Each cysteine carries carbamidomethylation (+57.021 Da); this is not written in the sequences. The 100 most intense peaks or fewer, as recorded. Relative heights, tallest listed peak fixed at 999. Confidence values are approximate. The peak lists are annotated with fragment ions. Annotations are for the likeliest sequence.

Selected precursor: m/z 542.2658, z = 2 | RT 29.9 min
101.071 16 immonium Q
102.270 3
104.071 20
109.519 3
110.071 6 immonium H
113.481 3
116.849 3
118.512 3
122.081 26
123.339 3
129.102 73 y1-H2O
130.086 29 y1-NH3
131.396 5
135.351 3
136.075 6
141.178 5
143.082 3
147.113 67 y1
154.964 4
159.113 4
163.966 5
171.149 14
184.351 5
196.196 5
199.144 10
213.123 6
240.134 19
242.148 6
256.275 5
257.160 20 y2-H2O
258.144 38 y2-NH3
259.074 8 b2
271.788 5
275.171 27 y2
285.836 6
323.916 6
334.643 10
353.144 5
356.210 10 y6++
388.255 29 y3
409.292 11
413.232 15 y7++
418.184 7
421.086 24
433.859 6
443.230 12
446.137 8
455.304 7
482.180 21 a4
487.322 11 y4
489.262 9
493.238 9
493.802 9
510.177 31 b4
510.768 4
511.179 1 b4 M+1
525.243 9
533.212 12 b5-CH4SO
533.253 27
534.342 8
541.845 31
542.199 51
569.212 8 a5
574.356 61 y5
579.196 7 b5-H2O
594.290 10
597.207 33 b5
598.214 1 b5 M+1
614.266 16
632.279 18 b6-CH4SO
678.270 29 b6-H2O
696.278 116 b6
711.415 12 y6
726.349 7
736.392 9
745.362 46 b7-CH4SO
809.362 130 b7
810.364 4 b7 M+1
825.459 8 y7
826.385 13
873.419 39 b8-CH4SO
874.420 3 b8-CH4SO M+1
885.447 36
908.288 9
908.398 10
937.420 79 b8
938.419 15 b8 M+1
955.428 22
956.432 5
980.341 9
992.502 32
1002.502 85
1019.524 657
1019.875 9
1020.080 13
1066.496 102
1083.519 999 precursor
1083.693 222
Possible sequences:
1. (-17.03)-QM(+15.99)NHSVLQK, probability 99%
Theoretical neutral mass: 1082.5179 Da
Precursor error: -0.8 ppm
Explained intensity: 54%
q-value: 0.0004
Source protein: Dehydrodolichyl diphosphate synthase complex subunit DHDDS (DHDDS, Q86SQ9)
Location: 248-256
Stretches of unproven order: Q1-M2

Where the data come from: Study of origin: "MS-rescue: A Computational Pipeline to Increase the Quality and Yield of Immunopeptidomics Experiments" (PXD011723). Sampled organism(s): Homo sapiens. Sample details: strain: Jurkat; material: cells; health: T-cell acute lymphoblastic leukemia; treatment: lysis with sodium deoxycholate; dose: 0.25% (w/v); extract: HLA class I immunoprecipitation (W6/32); fraction: pooled odd fractions. Protease treatment was omitted before the peptides were measured. Note that the instrument was Orbitrap Fusion Lumos.